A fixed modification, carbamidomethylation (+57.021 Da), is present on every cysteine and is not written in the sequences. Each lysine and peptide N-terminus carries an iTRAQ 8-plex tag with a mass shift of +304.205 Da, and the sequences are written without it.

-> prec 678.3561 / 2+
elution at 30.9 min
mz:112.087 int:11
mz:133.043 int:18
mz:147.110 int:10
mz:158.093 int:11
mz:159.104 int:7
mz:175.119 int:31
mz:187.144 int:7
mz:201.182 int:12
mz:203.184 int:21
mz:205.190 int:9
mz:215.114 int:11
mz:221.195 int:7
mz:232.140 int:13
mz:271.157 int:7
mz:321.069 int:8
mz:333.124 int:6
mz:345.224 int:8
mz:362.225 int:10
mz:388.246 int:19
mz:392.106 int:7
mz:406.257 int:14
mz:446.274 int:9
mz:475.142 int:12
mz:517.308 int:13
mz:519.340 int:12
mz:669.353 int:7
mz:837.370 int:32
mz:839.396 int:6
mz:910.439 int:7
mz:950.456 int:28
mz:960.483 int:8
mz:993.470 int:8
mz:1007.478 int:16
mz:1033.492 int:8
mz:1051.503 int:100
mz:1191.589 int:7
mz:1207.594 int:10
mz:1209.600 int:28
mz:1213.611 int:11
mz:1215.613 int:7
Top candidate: TLCCATIGR, very strong, 99%
Mods: only the fixed ones
Mass error: -2.0 ppm
Matched intensity: 44%
Bonds covered: 7 of 8
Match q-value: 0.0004
Observed mass: 1354.698 Da
Order not shown by the fragments: none
Fragment matches: 837.370 [y7]; 175.119 [y1]; 950.456 [y8]; 133.043 [Imm-C(cam)]; 406.257 [b1]; 232.140 [y2]; 517.308 [y5]; 519.340 [b2]; 158.093 [y1-17]; 112.087 [Imm-R-17]; 215.114 [y2-17]; 446.274 [y4]; 345.224 [y3]; 993.470 [b6-18]; 392.106 [internal CCA]; 669.353 [precursor-18^2]; 910.439 [b5]; 839.396 [b4]; 333.124 [internal CAT]

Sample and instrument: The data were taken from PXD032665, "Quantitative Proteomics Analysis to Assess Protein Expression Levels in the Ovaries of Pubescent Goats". Source species: Capra hircus. Conditions of this sample: strain: Anhui white goat; material: ovary; itraq mix: prepubertal and pubertal ovaries. Cleavage enzyme: trypsin. For these measurements the instrument was Q Exactive HF.